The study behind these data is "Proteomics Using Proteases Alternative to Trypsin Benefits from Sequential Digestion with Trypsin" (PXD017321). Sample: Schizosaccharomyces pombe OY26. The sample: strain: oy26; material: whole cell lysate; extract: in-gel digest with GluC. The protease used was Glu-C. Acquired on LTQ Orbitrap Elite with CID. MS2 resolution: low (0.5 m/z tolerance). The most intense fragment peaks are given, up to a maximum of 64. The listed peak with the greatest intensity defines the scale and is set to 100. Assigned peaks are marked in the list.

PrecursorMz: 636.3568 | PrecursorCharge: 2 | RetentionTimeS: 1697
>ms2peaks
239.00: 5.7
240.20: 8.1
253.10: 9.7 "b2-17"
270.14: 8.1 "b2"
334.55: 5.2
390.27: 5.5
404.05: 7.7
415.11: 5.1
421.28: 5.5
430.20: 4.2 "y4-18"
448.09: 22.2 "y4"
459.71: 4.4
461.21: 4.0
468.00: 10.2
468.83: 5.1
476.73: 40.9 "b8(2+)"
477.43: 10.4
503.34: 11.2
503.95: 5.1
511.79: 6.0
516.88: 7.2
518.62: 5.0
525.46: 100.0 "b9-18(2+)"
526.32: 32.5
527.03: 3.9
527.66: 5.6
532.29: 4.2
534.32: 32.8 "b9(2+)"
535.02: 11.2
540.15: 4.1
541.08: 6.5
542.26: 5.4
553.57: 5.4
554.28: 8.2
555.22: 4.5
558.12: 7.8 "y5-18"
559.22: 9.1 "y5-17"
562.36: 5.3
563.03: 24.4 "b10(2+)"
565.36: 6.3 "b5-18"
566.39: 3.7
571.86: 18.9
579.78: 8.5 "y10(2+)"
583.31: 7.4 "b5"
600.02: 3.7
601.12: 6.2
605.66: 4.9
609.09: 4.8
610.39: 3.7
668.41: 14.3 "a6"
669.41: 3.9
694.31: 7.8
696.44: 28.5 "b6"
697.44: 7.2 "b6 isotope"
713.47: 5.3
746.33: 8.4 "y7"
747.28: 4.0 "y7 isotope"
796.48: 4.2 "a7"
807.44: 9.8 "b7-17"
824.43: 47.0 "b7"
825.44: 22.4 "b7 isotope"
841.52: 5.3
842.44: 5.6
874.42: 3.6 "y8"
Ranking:
1. LRQKGLQKN[+0.9840]GE, probability 95%
Molecular formula: C53H94N18O18
Calculated monoisotopic mass: 1270.6993 Da
Mass error: -0.2 ppm
Bond coverage: 10 of 10
From protein: Hexokinase-2 (hxk2, P50521)
Location: 33-43
Protein's organism: Schizosaccharomyces pombe
Residues whose order the peaks leave open: none